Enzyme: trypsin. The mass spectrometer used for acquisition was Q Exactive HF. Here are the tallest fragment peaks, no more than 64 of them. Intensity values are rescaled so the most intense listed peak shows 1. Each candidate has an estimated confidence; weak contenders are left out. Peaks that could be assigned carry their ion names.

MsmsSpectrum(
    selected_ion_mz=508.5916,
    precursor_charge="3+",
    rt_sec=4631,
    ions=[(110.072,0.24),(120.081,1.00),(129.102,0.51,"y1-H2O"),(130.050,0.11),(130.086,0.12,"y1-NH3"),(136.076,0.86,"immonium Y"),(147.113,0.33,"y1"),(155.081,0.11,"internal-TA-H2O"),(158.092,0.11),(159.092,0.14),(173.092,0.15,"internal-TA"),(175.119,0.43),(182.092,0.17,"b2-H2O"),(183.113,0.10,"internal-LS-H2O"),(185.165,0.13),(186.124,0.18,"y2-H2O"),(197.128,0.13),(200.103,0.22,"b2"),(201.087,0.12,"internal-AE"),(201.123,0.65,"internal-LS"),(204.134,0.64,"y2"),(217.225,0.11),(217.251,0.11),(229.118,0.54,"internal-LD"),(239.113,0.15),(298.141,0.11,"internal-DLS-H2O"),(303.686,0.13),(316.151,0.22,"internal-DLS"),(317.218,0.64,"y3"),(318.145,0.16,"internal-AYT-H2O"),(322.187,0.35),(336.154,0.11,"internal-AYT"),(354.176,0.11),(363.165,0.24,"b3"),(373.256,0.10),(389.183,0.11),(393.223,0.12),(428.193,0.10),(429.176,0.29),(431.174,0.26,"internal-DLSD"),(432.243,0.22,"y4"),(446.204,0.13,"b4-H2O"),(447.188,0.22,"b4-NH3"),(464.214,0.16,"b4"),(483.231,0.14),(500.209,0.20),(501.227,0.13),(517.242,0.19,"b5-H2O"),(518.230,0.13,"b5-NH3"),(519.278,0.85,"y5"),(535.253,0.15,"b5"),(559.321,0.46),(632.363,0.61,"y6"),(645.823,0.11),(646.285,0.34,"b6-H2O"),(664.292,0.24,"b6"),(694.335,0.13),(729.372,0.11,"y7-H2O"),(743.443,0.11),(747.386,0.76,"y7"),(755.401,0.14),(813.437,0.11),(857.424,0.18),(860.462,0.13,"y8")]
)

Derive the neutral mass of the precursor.
A neutral mass of 1522.753 Da follows from (m/z − 1.00728) × 3.

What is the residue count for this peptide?
The peptide is 14 residues long.

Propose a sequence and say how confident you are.
QAYTAELDLSDIGK
Match confidence: 0.99
Alternatives: n/a

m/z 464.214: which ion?
mz=464.214; ion=b4; description=the first 4 residues (QAYT), charge 1+